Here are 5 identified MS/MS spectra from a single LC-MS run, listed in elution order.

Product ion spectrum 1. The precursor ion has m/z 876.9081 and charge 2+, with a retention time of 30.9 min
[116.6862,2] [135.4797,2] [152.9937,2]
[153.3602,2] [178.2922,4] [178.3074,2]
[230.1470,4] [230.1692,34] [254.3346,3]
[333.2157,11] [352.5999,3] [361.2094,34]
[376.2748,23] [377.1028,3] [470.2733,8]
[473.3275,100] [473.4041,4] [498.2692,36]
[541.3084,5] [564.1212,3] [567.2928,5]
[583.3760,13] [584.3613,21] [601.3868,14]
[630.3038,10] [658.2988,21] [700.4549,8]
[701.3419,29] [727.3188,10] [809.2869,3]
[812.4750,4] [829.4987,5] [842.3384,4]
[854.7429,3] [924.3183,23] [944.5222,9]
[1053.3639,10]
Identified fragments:
230.1692: tag ion
333.2157: a1
361.2094: b1
376.2748: y1
470.2733: a2
473.3275: y2
498.2692: b2
583.3760: y3-H2O
584.3613: y3-NH3
601.3868: y3
630.3038: a3
658.2988: b3
700.4549: y4
809.2869: b4
812.4750: y5-NH3
829.4987: y5
924.3183: b5
944.5222: y6
1053.3639: b6
Proposed peptides:
1. [+229.1629]-MHC[+57.0215]C[+47.9847]DEVQPK[+229.1629]	fairly high, 90%
Formula: C65[13C]8H119N17[15N]2O24S3
Monoisotopic mass: 1751.8047 Da

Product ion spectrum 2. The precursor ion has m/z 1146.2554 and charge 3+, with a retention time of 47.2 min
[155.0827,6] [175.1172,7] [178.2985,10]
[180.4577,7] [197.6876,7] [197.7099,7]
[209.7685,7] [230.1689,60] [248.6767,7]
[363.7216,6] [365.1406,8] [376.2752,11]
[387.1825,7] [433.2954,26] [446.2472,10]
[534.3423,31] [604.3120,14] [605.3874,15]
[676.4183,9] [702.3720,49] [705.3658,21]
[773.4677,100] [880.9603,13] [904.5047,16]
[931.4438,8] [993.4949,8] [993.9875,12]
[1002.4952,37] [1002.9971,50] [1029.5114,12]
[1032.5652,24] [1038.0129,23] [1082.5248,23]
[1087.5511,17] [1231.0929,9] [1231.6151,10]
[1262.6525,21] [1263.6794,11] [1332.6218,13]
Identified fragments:
230.1689: tag ion
376.2752: y1
387.1825: internal-DAVT
433.2954: y2
446.2472: b2
534.3423: y3
604.3120: b4
605.3874: y4
676.4183: y5
702.3720: b9^2+
705.3658: b5
773.4677: y6
880.9603: b13^2+
904.5047: y7
931.4438: b7
993.4949: b15-H2O^2+
993.9875: b15-NH3^2+
1002.4952: b15^2+
1002.9971: b15^2+ M+1
1029.5114: b16-NH3^2+
1032.5652: y9
1038.0129: b16^2+
1087.5511: b17^2+
1231.0929: b20^2+
1262.6525: y11
Proposed peptides:
1. [+229.1629]-SEGTTPEK[+229.1629]N[+0.9840]AASQQDAVTEGAMPAATGK[+229.1629] isolated at M+1	fairly high, 90%
Formula: C135[13C]12H242N35[15N]3O53S
Monoisotopic mass: 3434.7444 Da

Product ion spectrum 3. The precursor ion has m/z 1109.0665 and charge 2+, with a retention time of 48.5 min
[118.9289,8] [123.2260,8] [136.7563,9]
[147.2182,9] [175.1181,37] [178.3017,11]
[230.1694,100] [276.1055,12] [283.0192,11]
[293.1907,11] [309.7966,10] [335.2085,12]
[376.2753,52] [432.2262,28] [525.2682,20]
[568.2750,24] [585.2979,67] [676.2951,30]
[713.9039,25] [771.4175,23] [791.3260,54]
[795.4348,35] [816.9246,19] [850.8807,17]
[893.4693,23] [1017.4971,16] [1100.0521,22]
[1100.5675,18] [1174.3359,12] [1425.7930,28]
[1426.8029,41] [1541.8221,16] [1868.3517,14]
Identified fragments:
175.1181: y1
230.1694: tag ion
432.2262: b2
568.2750: y5-NH3
585.2979: y5
676.2951: b4
791.3260: b5
795.4348: y7
1100.0521: p-NH3^2+
1425.7930: y10
1426.8029: y10 M+1
Proposed peptides:
1. [+229.1629]-SDEDDWSK[+229.1629]PLPPSER isolated at M+1	fairly high, 90%
Formula: C91[13C]8H152N22[15N]2O33
Monoisotopic mass: 2215.1163 Da

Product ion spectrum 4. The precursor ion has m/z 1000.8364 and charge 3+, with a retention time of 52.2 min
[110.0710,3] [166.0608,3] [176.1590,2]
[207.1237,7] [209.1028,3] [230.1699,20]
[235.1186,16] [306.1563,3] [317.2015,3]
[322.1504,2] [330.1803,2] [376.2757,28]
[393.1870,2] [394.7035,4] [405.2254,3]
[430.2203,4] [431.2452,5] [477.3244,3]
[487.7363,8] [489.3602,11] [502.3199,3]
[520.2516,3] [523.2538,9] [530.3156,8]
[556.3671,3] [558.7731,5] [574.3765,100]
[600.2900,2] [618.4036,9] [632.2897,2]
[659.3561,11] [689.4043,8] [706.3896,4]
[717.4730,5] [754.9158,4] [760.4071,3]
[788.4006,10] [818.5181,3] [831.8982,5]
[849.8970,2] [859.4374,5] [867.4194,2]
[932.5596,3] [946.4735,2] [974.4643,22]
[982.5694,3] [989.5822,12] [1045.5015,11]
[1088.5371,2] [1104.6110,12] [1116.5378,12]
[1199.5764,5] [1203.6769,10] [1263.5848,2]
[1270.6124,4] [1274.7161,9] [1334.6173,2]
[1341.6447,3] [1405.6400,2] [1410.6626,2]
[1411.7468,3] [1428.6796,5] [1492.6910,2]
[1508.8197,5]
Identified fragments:
110.0710: imm H
207.1237: internal-PH-CO
209.1028: internal-HA
230.1699: tag ion
235.1186: internal-PH
306.1563: internal-PHA
317.2015: b1
322.1504: internal-SPH
376.2757: y1
393.1870: internal-ASPH
405.2254: internal-PHAV
431.2452: b2
489.3602: y2
502.3199: a3
520.2516: internal-PHAVD
530.3156: b3
618.4036: y3
659.3561: b4
706.3896: y11^2+
717.4730: y4
754.9158: y12^2+
760.4071: a5
788.4006: b5
818.5181: y5
859.4374: b6
932.5596: y6
946.4735: a7
974.4643: b7
989.5822: y7
1045.5015: b8
1088.5371: a9
1104.6110: y8
1116.5378: b9
1199.5764: b10-CH4SO
1203.6769: y9
1263.5848: b10
1270.6124: b11-CH4SO
1274.7161: y10
1334.6173: b11
1341.6447: b12-CH4SO
1405.6400: b12
1428.6796: b13-CH4SO
1492.6910: b13
1508.8197: y12
Proposed peptides:
1. [+229.1629]-SNVEEADAAM[+15.9949]AASPHAVDGNTVELK[+229.1629]	high, 99%
Formula: C120[13C]8H208N32[15N]2O46S
Monoisotopic mass: 2999.4912 Da

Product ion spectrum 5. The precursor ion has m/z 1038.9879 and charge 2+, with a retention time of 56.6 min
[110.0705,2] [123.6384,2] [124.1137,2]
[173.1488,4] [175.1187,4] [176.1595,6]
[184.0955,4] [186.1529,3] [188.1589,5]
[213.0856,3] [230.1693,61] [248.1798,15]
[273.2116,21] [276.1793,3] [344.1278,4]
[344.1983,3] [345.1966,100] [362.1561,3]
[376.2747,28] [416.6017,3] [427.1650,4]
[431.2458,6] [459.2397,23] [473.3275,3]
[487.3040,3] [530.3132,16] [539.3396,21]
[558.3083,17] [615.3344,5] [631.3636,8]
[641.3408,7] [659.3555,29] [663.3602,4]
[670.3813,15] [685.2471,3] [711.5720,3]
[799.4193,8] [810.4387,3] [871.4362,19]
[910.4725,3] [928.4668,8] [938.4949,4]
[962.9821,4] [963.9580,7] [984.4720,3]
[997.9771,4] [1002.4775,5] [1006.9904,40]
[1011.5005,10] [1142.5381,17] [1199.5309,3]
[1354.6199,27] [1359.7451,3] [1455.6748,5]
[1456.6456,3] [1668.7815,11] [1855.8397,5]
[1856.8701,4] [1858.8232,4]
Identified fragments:
213.0856: internal-PD
230.1693: tag ion
344.1278: internal-PDM
345.1966: b1
376.2747: y1
431.2458: a2
459.2397: b2
530.3132: a3
539.3396: y2
558.3083: b3
631.3636: a4
641.3408: b4-H2O
659.3555: b4
670.3813: y3
799.4193: y4
871.4362: b6
928.4668: y5
984.4720: b7-H2O
1002.4775: b7
1006.9904: p-CH4SO^2+
1011.5005: y6-CH4SO
1142.5381: y7-CH4SO
1354.6199: y9-CH4SO
1455.6748: y10-CH4SO
1668.7815: y12-CH4SO
Proposed peptides:
1. [+229.1629]-N[+0.9840]NVTPDMM[+15.9949]EEMYK[+229.1629]	high, 98%
Formula: C82[13C]8H143N17[15N]2O30S3
Monoisotopic mass: 2075.9619 Da

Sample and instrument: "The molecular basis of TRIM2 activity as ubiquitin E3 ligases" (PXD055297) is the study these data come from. Species in the dataset: Homo sapiens and Mus musculus. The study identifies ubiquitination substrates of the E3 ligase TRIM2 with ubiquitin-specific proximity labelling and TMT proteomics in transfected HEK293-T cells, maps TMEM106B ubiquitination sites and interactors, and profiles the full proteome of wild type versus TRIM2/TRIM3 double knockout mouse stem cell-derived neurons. Conditions of this sample: method: TMT isobaric labelling, high pH reversed-phase fractionation, nanoLC-MS/MS DDA; fraction: fraction 7. Enzyme used for proteolysis: trypsin. Ions fragmented via HCD.